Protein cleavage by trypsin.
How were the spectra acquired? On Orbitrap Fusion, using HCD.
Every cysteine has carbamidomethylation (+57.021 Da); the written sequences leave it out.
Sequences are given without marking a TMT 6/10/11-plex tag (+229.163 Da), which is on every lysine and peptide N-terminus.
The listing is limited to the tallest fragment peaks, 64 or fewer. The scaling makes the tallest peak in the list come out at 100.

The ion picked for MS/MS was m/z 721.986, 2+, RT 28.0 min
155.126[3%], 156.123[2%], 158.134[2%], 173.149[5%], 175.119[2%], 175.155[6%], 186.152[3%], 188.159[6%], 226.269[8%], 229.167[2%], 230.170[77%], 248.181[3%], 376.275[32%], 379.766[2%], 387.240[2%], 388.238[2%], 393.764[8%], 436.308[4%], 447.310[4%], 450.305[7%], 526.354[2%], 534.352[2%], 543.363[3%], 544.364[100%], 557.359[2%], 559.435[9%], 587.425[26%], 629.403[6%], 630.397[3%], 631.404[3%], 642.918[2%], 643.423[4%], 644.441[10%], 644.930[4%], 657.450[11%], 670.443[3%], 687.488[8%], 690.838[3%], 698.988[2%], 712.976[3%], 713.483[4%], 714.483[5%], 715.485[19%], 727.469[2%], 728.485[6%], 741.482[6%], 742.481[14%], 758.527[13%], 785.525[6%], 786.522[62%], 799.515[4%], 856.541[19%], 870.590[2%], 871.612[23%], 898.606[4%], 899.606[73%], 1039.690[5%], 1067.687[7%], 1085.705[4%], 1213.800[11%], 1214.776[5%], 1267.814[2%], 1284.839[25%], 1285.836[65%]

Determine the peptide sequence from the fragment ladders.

Precursor at m/z 721.986 and 2+, hence neutral mass 1441.957 Da.

From a start of water plus a proton (19.018), the y ions read from the C-terminal end:
y1 376.275: +357.257 = K(+229.16)
y2 447.310: +71.035 = A
y3 544.364: +97.054 = P
y4 657.450: +113.086 = L/I
y5 728.485: +71.035 = A
y6 799.515: +71.030 = A
y7 856.541: +57.026 = G
Mass difference, last y ion to MH+: 586.42 = K(+229.16) with the terminal +229.16

Beginning at a proton (1.007), read the b ions from the N-terminus:
b1 587.425: +586.418 = K(+229.16) with the terminal +229.16
b2 644.441: +57.016 = G
b3 715.485: +71.044 = A
b4 786.522: +71.037 = A
b5 899.606: +113.084 = L/I
b7 1067.687: +168.081 = a mass that would fit A + P
What remains between the final b ion and the whole peptide (MH+, less water)? 357.27 = K(+229.16)

Spectrum assigned to KGAAIPAK (calc. 1441.959 Da). Note that the steps do not separate L from I.

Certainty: confident
Peak labels: 230.170 tag ion, 376.275 y1, 393.764 b4++, 447.310 y2, 450.305 b5++, 526.354 y3-H2O, 534.352 b7++, 544.364 y3, 559.435 a1, 587.425 b1, 644.441 b2, 657.450 y4, 687.488 a3, 712.976 parent-H2O++, 713.483 parent-H2O++ 13C, 715.485 b3, 728.485 y5, 758.527 a4, 786.522 b4, 799.515 y6, 856.541 y7, 871.612 a5, 899.606 b5, 1067.687 b7